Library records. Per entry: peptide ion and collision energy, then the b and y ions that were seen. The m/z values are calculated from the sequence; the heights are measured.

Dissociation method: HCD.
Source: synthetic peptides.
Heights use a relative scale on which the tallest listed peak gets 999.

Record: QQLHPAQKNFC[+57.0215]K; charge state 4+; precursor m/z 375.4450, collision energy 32
BEGIN PEAKS
147.113 (356) y1
227.610 (30) y3++
254.137 (18) b4++
257.124 (71) b2
307.143 (999) y2
311.175 (47) b8+++
331.504 (338) y8+++
338.182 (22) b6++
348.679 (68) y5++
370.208 (56) b3
377.191 (162) y9+++
398.212 (18) b10+++
412.708 (77) y6++
448.226 (415) y7++
451.556 (25) b11+++
454.212 (781) y3
496.753 (951) y8++
507.267 (26) b4
565.282 (57) y9++
568.255 (702) y4
675.357 (56) b6
696.350 (388) y5
824.408 (153) y6
895.445 (277) y7
992.498 (70) y8
END PEAKS

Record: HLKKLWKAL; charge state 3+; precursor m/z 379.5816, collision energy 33
BEGIN PEAKS
132.102 (554) y1
203.139 (111) y2
251.150 (999) b2
254.174 (274) b4++
310.716 (228) b5++
315.702 (29) y5++
331.234 (323) y3
403.755 (32) b6++
443.797 (46) y7++
467.803 (194) b7++
503.321 (113) b8++
507.340 (88) b4
517.313 (200) y4
620.424 (99) b5
630.397 (45) y5
758.492 (57) y6
806.504 (64) b6
886.587 (49) y7
END PEAKS

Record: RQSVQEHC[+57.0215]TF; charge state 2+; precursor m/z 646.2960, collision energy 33
BEGIN PEAKS
166.086 (42) y1
267.134 (97) y2
427.165 (177) y3
433.217 (945) b7++
471.267 (127) b4
513.233 (786) b8++
563.757 (380) b9++
599.326 (312) b5
728.369 (999) b6
865.427 (741) b7
END PEAKS

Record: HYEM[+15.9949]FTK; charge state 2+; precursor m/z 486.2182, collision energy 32
BEGIN PEAKS
147.113 (999) y1
248.160 (312) y2
301.130 (427) b2
395.229 (200) y3
542.264 (274) y4
577.208 (325) b4
724.276 (199) b5
834.370 (501) y6
END PEAKS

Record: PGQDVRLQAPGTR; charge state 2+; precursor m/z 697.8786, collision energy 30
BEGIN PEAKS
155.081 (26) b2
175.119 (199) y1
283.140 (27) b3
398.167 (68) b4
430.241 (113) y4
449.764 (22) y8++
483.262 (21) b9++
499.299 (999) y9++
501.278 (53) y5
556.812 (33) y10++
610.823 (29) b12++
629.337 (45) y6
653.337 (44) b6
742.421 (94) y7
894.479 (48) b8
965.516 (148) b9
1220.638 (84) b12
END PEAKS

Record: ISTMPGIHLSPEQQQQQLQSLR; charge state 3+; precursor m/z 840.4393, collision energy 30
BEGIN PEAKS
175.119 (829) y1
201.123 (972) b2
288.203 (212) y2
302.171 (593) b3
375.235 (748) y3
503.294 (492) y4
616.378 (540) y5
744.436 (814) y6
837.429 (310) b8
872.495 (999) y7
910.474 (185) y15++
1000.553 (656) y8
1044.053 (632) y18++
1109.573 (232) y19++
1128.612 (420) y9
1482.766 (355) y12
1569.798 (229) y13
END PEAKS

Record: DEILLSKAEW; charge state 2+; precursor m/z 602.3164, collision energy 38
BEGIN PEAKS
205.097 (115) y1
245.077 (999) b2
334.140 (13) y2
358.161 (315) b3
405.177 (12) y3
471.245 (69) b4
533.272 (99) y4
584.329 (9) b5
620.304 (144) y5
671.361 (5) b6
733.388 (96) y6
846.472 (51) y7
870.493 (12) b8
959.556 (5) y8
999.536 (7) b9
END PEAKS

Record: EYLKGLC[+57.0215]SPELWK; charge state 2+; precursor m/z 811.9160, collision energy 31
BEGIN PEAKS
147.113 (221) y1
293.113 (666) b2
333.192 (455) y2
406.197 (109) b3
446.276 (171) y3
534.292 (28) b4
575.319 (10) y4
589.282 (34) b10++
591.314 (83) b5
609.321 (461) y10++
645.824 (10) b11++
665.863 (242) y11++
672.372 (256) y5
704.398 (98) b6
738.863 (26) b12++
747.395 (88) y12++
759.404 (206) y6
864.428 (35) b7
919.434 (293) y7
951.460 (70) b8
1032.518 (143) y8
1089.540 (999) y9
1177.556 (91) b10
1217.635 (282) y10
1290.640 (120) b11
1330.719 (55) y11
1476.719 (42) b12
END PEAKS

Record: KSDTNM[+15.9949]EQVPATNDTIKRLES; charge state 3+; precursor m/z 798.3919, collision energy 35
BEGIN PEAKS
106.050 (75) y1
216.134 (145) b2
331.161 (231) b3
347.147 (258) b6++
373.232 (100) y6++
411.669 (390) b7++
504.278 (337) y4
546.252 (296) b5
588.815 (262) y10++
624.333 (198) y11++
632.373 (331) y5
672.859 (885) y12++
693.287 (344) b6
745.457 (292) y6
822.330 (464) b7
846.504 (667) y7
950.388 (793) b8
961.531 (523) y8
1049.457 (583) b9
1075.574 (441) y9
1176.622 (492) y10
1247.659 (285) y11
1344.712 (999) y12
END PEAKS